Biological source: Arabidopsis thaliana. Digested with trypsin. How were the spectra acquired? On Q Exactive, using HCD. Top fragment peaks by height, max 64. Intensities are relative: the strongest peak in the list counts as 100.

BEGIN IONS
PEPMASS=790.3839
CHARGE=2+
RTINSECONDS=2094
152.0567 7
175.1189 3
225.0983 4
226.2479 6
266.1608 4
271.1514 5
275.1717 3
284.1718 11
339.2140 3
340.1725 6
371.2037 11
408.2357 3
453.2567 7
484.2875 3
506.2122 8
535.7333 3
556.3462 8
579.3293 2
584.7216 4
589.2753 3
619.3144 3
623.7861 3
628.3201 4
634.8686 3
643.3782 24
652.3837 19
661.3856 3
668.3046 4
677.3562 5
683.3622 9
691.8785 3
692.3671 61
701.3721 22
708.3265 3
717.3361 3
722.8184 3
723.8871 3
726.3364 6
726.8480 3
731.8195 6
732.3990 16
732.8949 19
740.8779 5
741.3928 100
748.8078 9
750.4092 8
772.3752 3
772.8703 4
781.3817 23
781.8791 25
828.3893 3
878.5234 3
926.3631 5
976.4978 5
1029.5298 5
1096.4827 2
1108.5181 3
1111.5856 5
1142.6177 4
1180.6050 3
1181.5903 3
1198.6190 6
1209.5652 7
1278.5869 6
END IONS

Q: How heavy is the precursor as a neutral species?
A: 1578.753 Da, which is the difference m/z − 1.00728 multiplied by 2.

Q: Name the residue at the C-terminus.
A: K = lysine.

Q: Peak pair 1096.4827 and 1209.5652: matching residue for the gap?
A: The step is 113.0825; leucine or isoleucine (L/I) has residue mass 113.0841 and matches it.

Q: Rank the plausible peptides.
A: RNS[Phospho]LGSSNSLLSHK
Probability correct: 0.99
Lower-ranked matches: -

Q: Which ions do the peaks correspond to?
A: y2 at 284.1718, y3 at 371.2037, y4 at 484.2875, y10 at 1029.5298, y11 at 1142.6177, b2 at 271.1514, b10 at 1096.4827, b11 at 1209.5652, b13²⁺ at 717.3361, y2-H2O at 266.1608, b3-H3PO4 at 340.1725, b4-H3PO4 at 453.2567, b11-H3PO4 at 1111.5856, b12-H3PO4 at 1198.6190, b12-H2O at 1278.5869, b13-H2O²⁺ at 708.3265, precursor-H3PO4²⁺ at 741.3928, precursor-H2O²⁺ at 781.3817, int(SH) at 225.0983, precursor-H2O²⁺ iso1 at 781.8791

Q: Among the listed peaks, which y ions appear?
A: y2, y3, y4, y10 and y11.

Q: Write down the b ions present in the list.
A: b2, b10, b11 and b13.